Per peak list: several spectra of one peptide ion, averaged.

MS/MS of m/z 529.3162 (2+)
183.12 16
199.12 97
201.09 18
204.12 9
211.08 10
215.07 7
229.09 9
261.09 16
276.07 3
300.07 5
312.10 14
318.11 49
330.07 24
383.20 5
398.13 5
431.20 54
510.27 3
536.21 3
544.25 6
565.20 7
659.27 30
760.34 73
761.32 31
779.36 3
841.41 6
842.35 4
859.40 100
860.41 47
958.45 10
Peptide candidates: {"VVVTEVLGGGK": "99%"}
Chemical formula: C47H84N12O15
Backbone bonds with an ion: 8 of 10
Fragment ions:
mz,ion
204.12,y2 +GK
261.09,y3 +G
318.11,y4 +G
431.20,y5 +L
659.27,y7 +EV
330.07,y7²⁺
760.34,y8 +T
859.40,y9 +V
958.45,y10 +V
199.12,b2 +VV
300.07,y4-H2O
841.41,y9-H2O
510.27,b5-H2O
779.36,b8-H2O
761.32,y8 iso1
860.41,y9 iso1

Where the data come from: Source organism: Zea mays. Frag. method: HCD. The fragment scans are low resolution (about ±0.5 m/z).